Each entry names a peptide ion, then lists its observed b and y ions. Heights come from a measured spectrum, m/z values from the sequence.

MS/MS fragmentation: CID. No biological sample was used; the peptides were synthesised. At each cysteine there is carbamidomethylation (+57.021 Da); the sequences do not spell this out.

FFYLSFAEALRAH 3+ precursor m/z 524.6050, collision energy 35
mass=295.144;height=0.110 "b2"
mass=458.207;height=0.080 "b3"
mass=496.299;height=0.020 "y4"
mass=501.262;height=0.090 "y9^2"
mass=557.804;height=0.150 "y10^2"
mass=639.336;height=1.000 "y11^2"
mass=712.870;height=0.070 "y12^2"

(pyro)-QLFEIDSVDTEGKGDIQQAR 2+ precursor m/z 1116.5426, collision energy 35
mass=372.192;height=0.110 "b3"
mass=374.215;height=0.040 "y3"
mass=501.234;height=0.350 "b4"
mass=502.273;height=0.170 "y4"
mass=601.810;height=0.100 "y11^2"
mass=614.318;height=0.290 "b5"
mass=615.357;height=0.770 "y5"
mass=659.323;height=0.070 "y12^2"
mass=708.857;height=0.030 "y13^2"
mass=729.345;height=0.090 "b6"
mass=730.384;height=0.150 "y6"
mass=752.374;height=0.850 "y14^2"
mass=787.406;height=0.790 "y7"
mass=809.887;height=0.170 "y15^2"
mass=816.377;height=0.110 "b7"
mass=865.910;height=0.010 "b16^2"
mass=866.429;height=0.290 "y16^2"
mass=915.446;height=0.210 "b8"
mass=930.950;height=0.090 "y17^2"
mass=972.522;height=1.000 "y9"
mass=993.968;height=0.010 "b18^2"
mass=1004.485;height=0.090 "y18^2"
mass=1029.487;height=0.020 "b19^2"
mass=1061.027;height=0.010 "y19^2"
mass=1101.565;height=0.190 "y10"
mass=1131.520;height=0.030 "b10"
mass=1202.612;height=0.910 "y11"
mass=1260.563;height=0.010 "b11"
mass=1317.584;height=0.900 "b12"
mass=1416.708;height=0.170 "y13"
mass=1502.701;height=0.030 "b14"
mass=1503.740;height=0.240 "y14"
mass=1617.728;height=0.270 "b15"
mass=1618.767;height=0.450 "y15"
mass=1730.812;height=0.030 "b16"
mass=1731.851;height=0.060 "y16"
mass=1858.870;height=0.020 "b17"
mass=1986.929;height=0.010 "b18"

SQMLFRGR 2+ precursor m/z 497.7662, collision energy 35
mass=175.119;height=0.348 "y1"
mass=216.098;height=1.000 "b2"
mass=232.140;height=0.261 "y2"
mass=268.159;height=0.087 "y4^2"
mass=324.701;height=0.130 "y5^2"
mass=347.138;height=0.522 "b3"
mass=382.200;height=0.087 "b6^2"
mass=388.242;height=0.130 "y3"
mass=390.221;height=0.304 "y6^2"
mass=410.710;height=0.043 "b7^2"
mass=454.250;height=0.391 "y7^2"
mass=460.222;height=0.304 "b4"
mass=535.310;height=0.304 "y4"
mass=607.291;height=0.130 "b5"
mass=648.394;height=0.217 "y5"
mass=763.392;height=0.696 "b6"
mass=779.435;height=0.304 "y6"
mass=820.413;height=0.348 "b7"

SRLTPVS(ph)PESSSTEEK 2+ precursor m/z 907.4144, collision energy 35
mass=276.155;height=0.060 "y2"
mass=357.224;height=0.040 "b3"
mass=405.198;height=0.030 "y3"
mass=458.272;height=0.490 "b4"
mass=459.726;height=0.010 "b8^2"
mass=497.222;height=0.020 "y9^2"
mass=506.246;height=0.050 "y4"
mass=555.325;height=0.020 "b5"
mass=567.763;height=0.020 "b10^2"
mass=580.721;height=0.050 "y10^2"
mass=593.278;height=0.040 "y5"
mass=611.279;height=0.010 "b11^2"
mass=630.256;height=0.030 "y11^2"
mass=654.393;height=0.440 "b6"
mass=678.782;height=0.050 "y12^2"
mass=680.310;height=0.170 "y6"
mass=705.319;height=0.070 "b13^2"
mass=729.306;height=0.130 "y13^2"
mass=767.342;height=0.340 "y7"
mass=769.840;height=0.050 "b14^2"
mass=785.848;height=0.220 "y14^2"
mass=821.392;height=0.080 "b7"
mass=834.362;height=0.170 "b15^2"
mass=896.384;height=0.020 "y8"
mass=993.437;height=1.000 "y9"
mass=1047.487;height=0.090 "b9"
mass=1134.519;height=0.050 "b10"
mass=1160.435;height=0.140 "y10"
mass=1221.551;height=0.030 "b11"
mass=1259.504;height=0.070 "y11"
mass=1308.583;height=0.020 "b12"
mass=1356.557;height=0.400 "y12"
mass=1409.631;height=0.020 "b13"
mass=1457.604;height=0.030 "y13"
mass=1538.673;height=0.110 "b14"
mass=1570.688;height=0.070 "y14"
mass=1667.716;height=0.080 "b15"

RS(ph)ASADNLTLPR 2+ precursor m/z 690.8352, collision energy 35
mass=272.172;height=0.240 "y2"
mass=324.107;height=0.110 "b2"
mass=334.624;height=0.020 "b6^2"
mass=357.219;height=0.060 "y6^2"
mass=385.256;height=0.190 "y3"
mass=391.645;height=0.080 "b7^2"
mass=395.144;height=0.080 "b3"
mass=414.732;height=0.100 "y7^2"
mass=448.187;height=0.120 "b8^2"
mass=450.251;height=0.020 "y8^2"
mass=482.176;height=0.080 "b4"
mass=486.303;height=0.160 "y4"
mass=493.767;height=0.070 "y9^2"
mass=498.711;height=0.090 "b9^2"
mass=529.285;height=0.130 "y10^2"
mass=553.213;height=0.160 "b5"
mass=555.253;height=0.100 "b10^2"
mass=599.388;height=0.150 "y5"
mass=603.779;height=0.060 "b11^2"
mass=612.785;height=0.230 "y11^2"
mass=668.240;height=1.000 "b6"
mass=713.430;height=0.920 "y6"
mass=782.283;height=0.100 "b7"
mass=828.457;height=0.180 "y7"
mass=895.367;height=0.100 "b8"
mass=899.495;height=0.150 "y8"
mass=986.527;height=0.130 "y9"
mass=996.415;height=0.040 "b9"
mass=1057.564;height=0.260 "y10"
mass=1109.499;height=0.180 "b10"
mass=1206.551;height=0.200 "b11"
mass=1224.562;height=0.070 "y11"

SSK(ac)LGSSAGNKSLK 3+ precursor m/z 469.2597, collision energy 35
mass=147.113;height=0.030 "y1"
mass=175.071;height=0.060 "b2"
mass=323.698;height=0.010 "y6^2"
mass=345.177;height=0.150 "b3"
mass=347.229;height=0.020 "y3"
mass=359.216;height=0.020 "y7^2"
mass=380.695;height=0.010 "b8^2"
mass=402.732;height=0.050 "y8^2"
mass=446.248;height=0.040 "y9^2"
mass=458.261;height=0.100 "b4"
mass=475.324;height=0.100 "y4"
mass=531.301;height=0.950 "y11^2"
mass=589.367;height=0.030 "y5"
mass=616.354;height=1.000 "y12^2"
mass=630.333;height=0.010 "b13^2"
mass=646.388;height=0.060 "y6"
mass=659.870;height=0.120 "y13^2"
mass=717.425;height=0.030 "y7"
mass=804.457;height=0.010 "y8"